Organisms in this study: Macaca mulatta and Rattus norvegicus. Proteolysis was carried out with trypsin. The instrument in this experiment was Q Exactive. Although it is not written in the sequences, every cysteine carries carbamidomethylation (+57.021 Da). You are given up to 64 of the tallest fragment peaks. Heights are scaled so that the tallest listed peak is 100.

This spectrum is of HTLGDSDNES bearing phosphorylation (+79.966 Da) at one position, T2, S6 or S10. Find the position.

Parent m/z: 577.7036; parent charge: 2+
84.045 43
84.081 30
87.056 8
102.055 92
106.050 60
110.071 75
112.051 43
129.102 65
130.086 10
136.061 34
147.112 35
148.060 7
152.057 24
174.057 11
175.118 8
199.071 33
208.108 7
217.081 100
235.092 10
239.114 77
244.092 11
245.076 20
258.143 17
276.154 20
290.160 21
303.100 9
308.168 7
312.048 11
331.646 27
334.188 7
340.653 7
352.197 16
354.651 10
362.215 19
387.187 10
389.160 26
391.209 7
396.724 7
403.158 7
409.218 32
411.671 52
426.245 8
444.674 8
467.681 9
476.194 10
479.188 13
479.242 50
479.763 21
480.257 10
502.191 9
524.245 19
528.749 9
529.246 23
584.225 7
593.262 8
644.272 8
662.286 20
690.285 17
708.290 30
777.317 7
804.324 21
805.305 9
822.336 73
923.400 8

The observation of b2 at 239.114, b4 at 409.218 and b5 at 524.245 is consistent with S6 and inconsistent with T2. The ion evidence from y1 at 106.050 and y2 at 235.092 matches a modified S6 and not a modification on S10. S6 bears the modification, and the peptide is HTLGDS(+79.97)DNES.

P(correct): 0.99
Marked peaks:
84.045 → imm E-H2O
87.056 → imm N
102.055 → imm E
106.050 → y1
110.071 → imm H
217.081 → y2-H2O
235.092 → y2
239.114 → b2
334.188 → b3-H2O
352.197 → b3
354.651 → b7-H3PO4++
387.187 → int. TLGD
391.209 → b4-H2O
409.218 → b4
411.671 → b8-H3PO4++
476.194 → b9-H3PO4++
524.245 → b5
593.262 → b6-H3PO4
708.290 → b7-H3PO4
822.336 → b8-H3PO4